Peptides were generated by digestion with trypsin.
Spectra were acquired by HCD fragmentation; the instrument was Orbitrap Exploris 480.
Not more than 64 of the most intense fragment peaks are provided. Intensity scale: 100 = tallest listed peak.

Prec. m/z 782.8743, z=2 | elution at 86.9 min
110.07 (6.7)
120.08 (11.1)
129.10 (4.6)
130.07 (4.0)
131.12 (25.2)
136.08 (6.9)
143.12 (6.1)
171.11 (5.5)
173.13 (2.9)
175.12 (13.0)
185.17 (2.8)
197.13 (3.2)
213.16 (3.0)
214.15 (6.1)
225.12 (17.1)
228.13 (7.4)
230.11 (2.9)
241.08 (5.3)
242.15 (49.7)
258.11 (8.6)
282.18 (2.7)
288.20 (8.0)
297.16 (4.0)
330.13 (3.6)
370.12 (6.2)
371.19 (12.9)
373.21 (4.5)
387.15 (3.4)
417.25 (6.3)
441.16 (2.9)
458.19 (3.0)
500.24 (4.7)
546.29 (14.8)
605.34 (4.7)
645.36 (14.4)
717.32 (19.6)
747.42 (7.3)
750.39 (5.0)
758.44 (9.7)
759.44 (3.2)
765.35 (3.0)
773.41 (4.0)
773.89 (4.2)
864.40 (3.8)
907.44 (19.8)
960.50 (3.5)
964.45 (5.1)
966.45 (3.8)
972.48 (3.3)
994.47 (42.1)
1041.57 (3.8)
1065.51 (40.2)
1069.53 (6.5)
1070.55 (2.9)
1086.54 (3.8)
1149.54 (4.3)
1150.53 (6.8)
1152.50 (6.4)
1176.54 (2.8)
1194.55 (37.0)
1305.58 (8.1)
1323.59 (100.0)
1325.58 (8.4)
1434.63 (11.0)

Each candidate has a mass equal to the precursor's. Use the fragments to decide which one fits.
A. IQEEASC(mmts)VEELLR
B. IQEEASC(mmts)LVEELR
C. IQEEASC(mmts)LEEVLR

Answer B: IQEEASC(mmts)LVEELR.

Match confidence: 99%
Annotated peaks: 175.12 [y1]; 185.17 [LV-CO internal]; 213.16 [LV internal]; 214.15 [a2]; 225.12 [b2-NH3]; 230.11 [QE-CO internal]; 242.15 [b2]; 258.11 [QE internal]; 288.20 [y2]; 330.13 [EEA internal]; 371.19 [b3]; 387.15 [QEE internal]; 417.25 [y3]; 458.19 [QEEA internal]; 500.24 [b4]; 546.29 [y4]; 645.36 [y5]; 717.32 [y12-H2O++]; 758.44 [y6]; 907.44 [y7]; 994.47 [y8]; 1065.51 [y9]; 1176.54 [y10-H2O]; 1194.55 [y10]; 1305.58 [y11-H2O]; 1323.59 [y11]; 1434.63 [y12-NH3]